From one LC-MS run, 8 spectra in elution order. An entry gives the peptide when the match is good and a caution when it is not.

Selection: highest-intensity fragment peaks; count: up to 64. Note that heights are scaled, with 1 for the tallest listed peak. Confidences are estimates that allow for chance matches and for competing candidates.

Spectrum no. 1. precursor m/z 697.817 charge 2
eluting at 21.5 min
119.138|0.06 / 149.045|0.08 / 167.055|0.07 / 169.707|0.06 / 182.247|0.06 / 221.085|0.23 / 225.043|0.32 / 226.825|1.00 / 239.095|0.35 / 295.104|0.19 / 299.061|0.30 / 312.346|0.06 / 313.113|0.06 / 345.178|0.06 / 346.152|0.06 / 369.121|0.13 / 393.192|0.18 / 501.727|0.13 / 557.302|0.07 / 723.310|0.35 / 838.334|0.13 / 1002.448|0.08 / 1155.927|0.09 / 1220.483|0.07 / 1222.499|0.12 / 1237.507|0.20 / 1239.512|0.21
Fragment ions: 393.192 y3 +MSR; 723.310 y7; 838.334 y8 +D; 557.302 b2 +[TMTpro]-HD; 1002.448 b7; 501.727 b7^2
Possible peptides:
1. [TMTpro]-HDDGTGDMSR - good, 90%
Bond coverage: 3 of 9
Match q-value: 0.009
Residues the ladder does not order: H1-D2, G4-D7, M8-R10

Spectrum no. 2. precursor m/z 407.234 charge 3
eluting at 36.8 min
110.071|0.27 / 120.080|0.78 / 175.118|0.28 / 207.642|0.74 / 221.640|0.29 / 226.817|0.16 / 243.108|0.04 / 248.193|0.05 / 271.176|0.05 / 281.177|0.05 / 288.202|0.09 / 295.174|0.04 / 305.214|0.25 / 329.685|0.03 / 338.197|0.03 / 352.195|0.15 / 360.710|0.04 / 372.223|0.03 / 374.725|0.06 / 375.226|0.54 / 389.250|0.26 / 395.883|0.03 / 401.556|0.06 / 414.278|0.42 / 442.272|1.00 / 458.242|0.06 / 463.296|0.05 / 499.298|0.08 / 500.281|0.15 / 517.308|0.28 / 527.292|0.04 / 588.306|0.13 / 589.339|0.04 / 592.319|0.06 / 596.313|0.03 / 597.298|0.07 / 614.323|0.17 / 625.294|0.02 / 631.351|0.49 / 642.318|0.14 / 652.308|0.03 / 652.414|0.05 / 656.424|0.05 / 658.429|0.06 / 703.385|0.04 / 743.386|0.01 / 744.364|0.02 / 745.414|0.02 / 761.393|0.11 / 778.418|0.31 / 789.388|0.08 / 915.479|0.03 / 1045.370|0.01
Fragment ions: 175.118 y1 +R; 288.202 y2 +L; 389.250 y3 +T; 517.308 y4 +Q; 631.351 y5 +N; 778.418 y6 +F; 442.272 b1 +[TMTpro]-H; 221.640 b1^2; 589.339 b2 +F; 295.174 b2^2; 703.385 b3 +N; 352.195 b3^2; 271.176 y2-NH3; 372.223 y3-NH3; 499.298 y4-H2O; 500.281 y4-NH3; 614.323 y5-NH3; 761.393 y6-NH3; 414.278 a1; 401.556 precursor-NH3^3; 243.108 int(NQ); 110.071 imm(H); 120.080 imm(F); 305.214 tag ion
Possible peptides:
1. [TMTpro]-HFNQTLR - firm, 99%
Bond coverage: 6 of 6
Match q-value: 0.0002
Residues the ladder does not order: none

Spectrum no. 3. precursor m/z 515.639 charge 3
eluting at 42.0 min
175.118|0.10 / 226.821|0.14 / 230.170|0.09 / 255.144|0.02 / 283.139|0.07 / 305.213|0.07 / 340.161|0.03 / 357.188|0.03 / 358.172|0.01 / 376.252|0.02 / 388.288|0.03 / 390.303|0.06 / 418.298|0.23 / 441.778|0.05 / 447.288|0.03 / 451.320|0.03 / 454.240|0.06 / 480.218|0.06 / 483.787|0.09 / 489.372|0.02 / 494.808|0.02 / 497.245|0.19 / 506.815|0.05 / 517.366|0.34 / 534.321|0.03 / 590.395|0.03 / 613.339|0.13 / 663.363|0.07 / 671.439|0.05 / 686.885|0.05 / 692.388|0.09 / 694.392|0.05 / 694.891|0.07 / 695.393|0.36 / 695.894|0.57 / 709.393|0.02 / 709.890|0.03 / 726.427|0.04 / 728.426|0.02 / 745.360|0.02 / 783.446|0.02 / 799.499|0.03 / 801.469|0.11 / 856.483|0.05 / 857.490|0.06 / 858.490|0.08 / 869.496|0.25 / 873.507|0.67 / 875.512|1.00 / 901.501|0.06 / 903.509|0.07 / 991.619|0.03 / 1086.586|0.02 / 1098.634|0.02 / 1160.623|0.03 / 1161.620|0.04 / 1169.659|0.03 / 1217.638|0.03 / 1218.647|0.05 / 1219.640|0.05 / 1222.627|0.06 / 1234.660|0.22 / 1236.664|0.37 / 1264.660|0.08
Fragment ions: 175.118 y1 +R; 441.778 y4^2 +FQK[TMTpro]; 1169.659 y7 +ASE; 376.252 b1 +[TMTpro]-A; 447.288 b2 +A; 534.321 b3 +S; 663.363 b4 +E; 590.395 y2-NH3; 305.213 tag ion
Possible peptides:
1. [TMTpro]-AASEFQK[TMTpro]R - good, 90%
Bond coverage: 5 of 7
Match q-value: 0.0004
Residues the ladder does not order: F5-K7

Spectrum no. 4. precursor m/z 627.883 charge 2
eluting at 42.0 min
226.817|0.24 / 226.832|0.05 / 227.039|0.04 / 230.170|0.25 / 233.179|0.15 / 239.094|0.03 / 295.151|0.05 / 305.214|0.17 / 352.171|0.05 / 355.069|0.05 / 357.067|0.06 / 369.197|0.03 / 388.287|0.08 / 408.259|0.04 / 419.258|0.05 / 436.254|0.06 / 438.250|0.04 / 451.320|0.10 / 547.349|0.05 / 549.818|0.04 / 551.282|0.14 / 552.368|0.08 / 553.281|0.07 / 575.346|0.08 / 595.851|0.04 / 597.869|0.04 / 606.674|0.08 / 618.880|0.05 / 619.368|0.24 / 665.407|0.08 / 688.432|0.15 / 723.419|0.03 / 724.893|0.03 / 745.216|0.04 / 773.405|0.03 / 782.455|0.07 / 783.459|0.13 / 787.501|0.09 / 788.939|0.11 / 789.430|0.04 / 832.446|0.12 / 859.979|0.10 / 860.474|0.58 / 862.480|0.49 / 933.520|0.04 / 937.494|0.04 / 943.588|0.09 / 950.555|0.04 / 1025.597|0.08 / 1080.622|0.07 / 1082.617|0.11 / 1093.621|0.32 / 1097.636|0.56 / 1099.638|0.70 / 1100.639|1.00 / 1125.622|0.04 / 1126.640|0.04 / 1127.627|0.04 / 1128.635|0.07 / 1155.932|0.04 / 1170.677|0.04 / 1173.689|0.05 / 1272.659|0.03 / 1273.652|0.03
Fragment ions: 369.197 y3 +GHR; 419.258 b1 +[TMTpro]-N; 575.346 b3 +GV; 688.432 b4 +I; 787.501 b5 +V; 943.588 b7 +VG; 295.151 y2-NH3; 352.171 y3-NH3; 547.349 a3; 618.880 precursor-H2O^2; 619.368 precursor-NH3^2; 305.214 tag ion
Possible peptides:
1. [TMTpro]-NGVIVVGHR - good, 90%
Bond coverage: 6 of 8
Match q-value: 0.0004
Residues the ladder does not order: G2-V3, H8-R9

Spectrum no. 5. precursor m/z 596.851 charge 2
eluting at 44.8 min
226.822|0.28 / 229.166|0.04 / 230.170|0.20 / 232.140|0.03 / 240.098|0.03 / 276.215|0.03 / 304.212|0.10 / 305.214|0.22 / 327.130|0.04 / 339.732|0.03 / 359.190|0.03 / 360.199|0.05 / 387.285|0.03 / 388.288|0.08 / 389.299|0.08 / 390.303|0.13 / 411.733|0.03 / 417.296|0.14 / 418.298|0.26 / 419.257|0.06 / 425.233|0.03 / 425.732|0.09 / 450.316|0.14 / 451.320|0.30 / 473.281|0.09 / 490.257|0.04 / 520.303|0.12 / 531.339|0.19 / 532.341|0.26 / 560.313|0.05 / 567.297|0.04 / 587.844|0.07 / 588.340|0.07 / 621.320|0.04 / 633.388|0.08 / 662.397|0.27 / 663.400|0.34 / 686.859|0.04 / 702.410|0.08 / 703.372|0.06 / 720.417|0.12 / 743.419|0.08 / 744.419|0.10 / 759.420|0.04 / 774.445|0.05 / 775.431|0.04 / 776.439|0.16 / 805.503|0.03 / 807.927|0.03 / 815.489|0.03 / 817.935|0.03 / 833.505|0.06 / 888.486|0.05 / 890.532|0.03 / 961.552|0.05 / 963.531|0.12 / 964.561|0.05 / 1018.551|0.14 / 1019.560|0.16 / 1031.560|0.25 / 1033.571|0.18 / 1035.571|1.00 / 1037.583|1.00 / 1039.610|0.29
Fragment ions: 232.140 y2 +GR; 360.199 y3 +Q; 473.281 y4 +L; 560.313 y5 +S; 774.445 y7 +TL; 419.257 b1 +[TMTpro]-N; 520.303 b2 +T; 633.388 b3 +L; 720.417 b4 +S; 833.505 b5 +L; 702.410 b4-H2O; 815.489 b5-H2O; 805.503 a5; 587.844 precursor-H2O^2; 588.340 precursor-NH3^2; 305.214 tag ion
Possible peptides:
1. [TMTpro]-NTLSLQGR - good, 90%
Bond coverage: 6 of 7
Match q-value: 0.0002
Residues the ladder does not order: G7-R8

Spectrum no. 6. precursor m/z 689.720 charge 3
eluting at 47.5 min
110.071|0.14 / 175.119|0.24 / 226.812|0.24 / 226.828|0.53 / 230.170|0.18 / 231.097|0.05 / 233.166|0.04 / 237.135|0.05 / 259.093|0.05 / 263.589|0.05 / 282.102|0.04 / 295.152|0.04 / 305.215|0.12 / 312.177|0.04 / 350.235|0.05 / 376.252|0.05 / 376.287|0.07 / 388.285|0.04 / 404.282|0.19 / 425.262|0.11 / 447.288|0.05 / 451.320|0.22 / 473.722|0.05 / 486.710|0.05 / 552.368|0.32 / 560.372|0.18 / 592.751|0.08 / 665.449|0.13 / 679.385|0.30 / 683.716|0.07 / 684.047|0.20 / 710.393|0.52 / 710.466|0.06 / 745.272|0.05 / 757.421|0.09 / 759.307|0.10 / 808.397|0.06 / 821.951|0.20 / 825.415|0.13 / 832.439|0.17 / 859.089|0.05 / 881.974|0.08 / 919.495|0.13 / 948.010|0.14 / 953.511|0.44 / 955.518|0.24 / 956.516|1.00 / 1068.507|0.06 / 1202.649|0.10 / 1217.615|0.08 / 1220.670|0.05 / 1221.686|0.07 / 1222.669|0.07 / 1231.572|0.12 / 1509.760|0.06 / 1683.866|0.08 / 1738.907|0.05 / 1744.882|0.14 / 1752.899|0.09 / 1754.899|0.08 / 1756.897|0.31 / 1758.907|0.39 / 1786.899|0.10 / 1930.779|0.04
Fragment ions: 175.119 y1 +R; 312.177 y2 +H; 425.262 y3 +L; 710.393 y6 +VGE; 825.415 y7 +D; 1068.507 y9 +NE; 1231.572 y10 +Y; 832.439 y11^2 +K[TMTpro]; 404.282 b1 +[TMTpro]-V; 679.385 b6^2; 757.421 b8^2 +VG; 821.951 b9^2 +E; 295.152 y2-NH3; 808.397 y7-NH3; 376.287 a1; 683.716 precursor-H2O^3; 684.047 precursor-NH3^3; 110.071 imm(H); 305.215 tag ion
Possible peptides:
1. [TMTpro]-VK[TMTpro]YNEDVGELHR - firm, 99%
Bond coverage: 9 of 11
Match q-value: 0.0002
Residues the ladder does not order: N4-E5, V7-G8

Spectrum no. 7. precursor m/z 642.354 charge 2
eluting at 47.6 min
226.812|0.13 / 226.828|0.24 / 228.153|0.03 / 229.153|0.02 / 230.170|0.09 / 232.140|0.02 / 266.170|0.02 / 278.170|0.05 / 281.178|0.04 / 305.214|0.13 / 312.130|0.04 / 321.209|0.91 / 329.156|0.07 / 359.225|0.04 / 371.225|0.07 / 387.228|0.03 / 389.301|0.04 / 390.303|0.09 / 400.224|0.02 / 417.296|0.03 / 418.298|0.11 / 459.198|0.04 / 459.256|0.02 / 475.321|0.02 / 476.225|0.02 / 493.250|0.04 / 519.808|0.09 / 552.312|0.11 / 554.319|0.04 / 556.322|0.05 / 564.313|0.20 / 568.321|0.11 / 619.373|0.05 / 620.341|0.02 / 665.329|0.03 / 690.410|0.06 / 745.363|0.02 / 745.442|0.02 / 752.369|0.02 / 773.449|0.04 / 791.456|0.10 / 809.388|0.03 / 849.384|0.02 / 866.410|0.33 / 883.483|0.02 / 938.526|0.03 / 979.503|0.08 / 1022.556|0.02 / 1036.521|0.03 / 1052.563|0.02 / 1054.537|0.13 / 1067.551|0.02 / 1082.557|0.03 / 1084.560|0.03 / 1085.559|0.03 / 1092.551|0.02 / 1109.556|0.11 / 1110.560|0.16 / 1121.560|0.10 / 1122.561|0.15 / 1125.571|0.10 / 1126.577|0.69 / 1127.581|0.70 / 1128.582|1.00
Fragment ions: 232.140 y2 +GR; 493.250 y4 +FN; 665.329 y6 +AT; 752.369 y7 +S; 809.388 y8 +G; 866.410 y9 +G; 418.298 b1 +[TMTpro]-I; 475.321 b2 +G; 619.373 b4 +GS; 690.410 b5 +A; 791.456 b6 +T; 938.526 b7 +F; 1052.563 b8 +N; 329.156 y3-NH3; 476.225 y4-NH3; 849.384 y9-NH3; 773.449 b6-H2O; 390.303 a1; 305.214 tag ion
Possible peptides:
1. [TMTpro]-IGGSATFNGR - firm, 99%
Bond coverage: 8 of 9
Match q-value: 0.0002
Residues the ladder does not order: G9-R10

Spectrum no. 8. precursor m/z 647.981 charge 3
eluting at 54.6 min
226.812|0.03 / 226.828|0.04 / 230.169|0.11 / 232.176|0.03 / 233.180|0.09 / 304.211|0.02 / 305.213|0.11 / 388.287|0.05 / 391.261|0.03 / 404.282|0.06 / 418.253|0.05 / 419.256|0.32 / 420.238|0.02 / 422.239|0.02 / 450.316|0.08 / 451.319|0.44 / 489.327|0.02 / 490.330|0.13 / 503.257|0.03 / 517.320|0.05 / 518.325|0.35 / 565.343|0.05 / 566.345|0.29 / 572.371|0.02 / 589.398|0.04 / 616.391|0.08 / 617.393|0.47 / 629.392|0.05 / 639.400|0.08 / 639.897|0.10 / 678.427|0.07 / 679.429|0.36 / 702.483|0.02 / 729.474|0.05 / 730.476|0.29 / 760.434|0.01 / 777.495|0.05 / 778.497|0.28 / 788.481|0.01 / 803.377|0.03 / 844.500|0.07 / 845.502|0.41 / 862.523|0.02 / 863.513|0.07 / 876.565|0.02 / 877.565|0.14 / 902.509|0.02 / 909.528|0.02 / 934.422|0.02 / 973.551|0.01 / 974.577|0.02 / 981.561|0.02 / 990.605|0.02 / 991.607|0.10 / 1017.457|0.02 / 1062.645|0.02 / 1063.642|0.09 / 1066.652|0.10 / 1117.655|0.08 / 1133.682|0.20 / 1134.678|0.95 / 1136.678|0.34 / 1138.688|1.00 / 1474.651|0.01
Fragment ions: 503.257 y4; 803.377 y6 +YH; 934.422 y7 +M; 404.282 b1 +[TMTpro]-V; 572.371 b3 +PA; 629.392 b4 +G; 760.434 b5 +M; 1017.457 y8-CH4SO; 1474.651 y13-CH4SO; 305.213 tag ion
Possible peptides:
1. [TMTpro]-VPAGMTM[Oxidation]MYHAQER - fair, 80%
2. [TMTpro]-VPAGMTMM[Oxidation]YHAQER - speculative, 5%
Too few site-determining ions to place the modification firmly.

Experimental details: Protease for the digest: trypsin. Instrument: Orbitrap Fusion Lumos.